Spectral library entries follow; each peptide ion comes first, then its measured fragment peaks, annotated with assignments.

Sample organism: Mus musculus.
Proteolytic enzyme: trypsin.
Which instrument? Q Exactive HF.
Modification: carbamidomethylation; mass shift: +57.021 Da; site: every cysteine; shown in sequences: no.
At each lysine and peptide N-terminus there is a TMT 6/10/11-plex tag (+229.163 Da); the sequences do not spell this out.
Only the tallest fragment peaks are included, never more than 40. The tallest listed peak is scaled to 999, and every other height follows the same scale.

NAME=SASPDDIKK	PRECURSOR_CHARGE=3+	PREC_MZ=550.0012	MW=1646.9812
120.081 [108]
136.076 [68]
157.133 [72]
173.150 [42]
175.119 [104]
175.156 [50]
176.160 [89]
188.160 [125]
201.123 [58]
211.767 [53]
211.774 [98]
230.170 [999] (whole tag)
248.181 [40]
289.207 [44] (a(1))
317.202 [118] (b(1))
344.741 [55]
363.198 [39]
376.275 [381] (y(1))
388.239 [53] (b(2))
409.262 [68]
423.260 [51]
423.812 [65] (y(3)^2)
447.312 [83]
473.784 [49]
475.272 [66] (b(3))
481.326 [66] (y(4)^2)
505.317 [41]
544.794 [49]
545.295 [301]
560.396 [139]
687.351 [40] (b(5))
745.928 [94]
746.427 [164]
802.377 [82] (b(6))
932.457 [38]
940.493 [43]
941.499 [76]
1089.582 [63]
1332.718 [42]
1334.716 [80]
$$$$
Match confidence: very high

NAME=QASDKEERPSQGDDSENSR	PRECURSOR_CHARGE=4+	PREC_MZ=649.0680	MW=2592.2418
158.093 [167] (y(1)-NH3)
173.150 [48]
175.119 [376] (y(1))
176.160 [82]
188.160 [68]
211.287 [498]
211.293 [543]
227.103 [72]
230.170 [999] (whole tag)
245.124 [53] (y(2)-NH3)
304.043 [109]
358.229 [50] (b(1))
362.182 [148]
376.194 [89] (y(3))
376.276 [149]
429.265 [49] (b(2))
447.314 [54]
448.316 [64]
468.249 [53]
559.316 [203] (b(6)^2)
589.346 [53]
592.269 [366] (y(5))
623.838 [63] (b(7)^2)
631.304 [60]
631.328 [82] (b(4))
632.353 [65]
639.842 [239]
644.818 [52]
668.001 [166] (b(14)^3)
693.875 [66]
707.296 [177] (y(6))
792.377 [51]
812.712 [167]
813.380 [173]
822.326 [52] (y(7))
879.343 [137] (y(8))
1120.555 [58]
1121.548 [154]
1139.559 [79]
1191.487 [73] (y(11))
$$$$
Match confidence: very high

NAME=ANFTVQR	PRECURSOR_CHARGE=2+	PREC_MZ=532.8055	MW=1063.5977
120.081 [98] (F immonium)
158.093 [60] (y(1)-NH3)
173.150 [29]
175.119 [265] (y(1))
175.157 [46]
176.160 [78]
186.153 [43]
188.160 [136]
215.139 [29]
230.170 [999] (whole tag)
243.134 [32]
269.124 [34]
273.213 [41] (a(1))
286.151 [45] (y(2)-NH3)
301.208 [57] (b(1))
315.260 [100]
343.254 [114]
344.214 [29]
376.276 [258]
415.251 [99] (b(2))
444.303 [50]
472.296 [37]
477.324 [154]
491.249 [48]
562.319 [119] (b(3))
587.325 [115]
592.351 [28]
619.341 [28]
635.372 [42] (a(4))
645.356 [56] (b(4)-H2O)
661.345 [39]
663.367 [94] (b(4))
688.370 [48]
706.382 [46]
721.394 [55]
834.479 [37]
889.495 [32]
905.516 [51]
906.521 [107]
907.479 [68]
$$$$
Match confidence: very high

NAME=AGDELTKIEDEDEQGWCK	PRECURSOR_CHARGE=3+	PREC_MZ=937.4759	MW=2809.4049
138.055 [71]
155.082 [43]
169.134 [130]
173.150 [76]
176.160 [112]
185.092 [37]
186.153 [113]
188.160 [77]
230.164 [37]
230.170 [999] (whole tag)
248.181 [42]
301.207 [40] (b(1))
312.155 [81]
331.218 [111]
359.213 [426]
376.276 [249] (y(1))
395.228 [42]
430.286 [124]
458.281 [570]
473.256 [265] (b(3))
529.355 [129]
536.307 [212] (y(2))
557.350 [328]
602.298 [121] (b(4))
658.875 [40]
678.400 [124]
708.411 [87] (b(9)^2)
709.864 [40]
722.385 [40] (y(3))
765.925 [142] (b(10)^2)
779.407 [149] (y(4))
809.438 [88]
887.959 [41] (b(12)^2)
888.461 [76] (b(12)^2 13C)
922.524 [91]
964.494 [41]
1036.507 [68] (y(6))
1219.691 [44]
1280.573 [37] (y(8))
1316.746 [238]
$$$$
Match confidence: very high

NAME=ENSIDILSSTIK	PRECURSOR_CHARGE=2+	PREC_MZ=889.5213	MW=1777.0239
120.081 [75]
136.076 [85]
173.150 [25]
175.119 [57]
176.160 [76]
188.160 [104]
201.123 [34] (internal-SI)
230.170 [999] (whole tag)
248.181 [107]
273.213 [31]
287.192 [56]
315.259 [28]
331.218 [112] (a(1))
345.197 [205]
359.213 [184] (b(1))
376.276 [581] (y(1))
445.261 [29] (a(2))
473.256 [141] (b(2))
489.360 [135] (y(2))
515.303 [210]
532.293 [121] (a(3))
560.288 [213] (b(3))
590.409 [71] (y(3))
628.387 [65]
645.378 [75] (a(4))
673.373 [103] (b(4))
677.439 [128] (y(4))
709.566 [32]
727.455 [73]
764.473 [162] (y(5))
788.399 [706] (b(5))
799.496 [65]
877.558 [104] (y(6))
901.485 [195] (b(6))
928.539 [27]
990.641 [91] (y(7))
1014.566 [98] (b(7))
1105.667 [32] (y(8))
1271.671 [26] (b(10)-H2O)
1620.898 [33]
$$$$
Match confidence: very high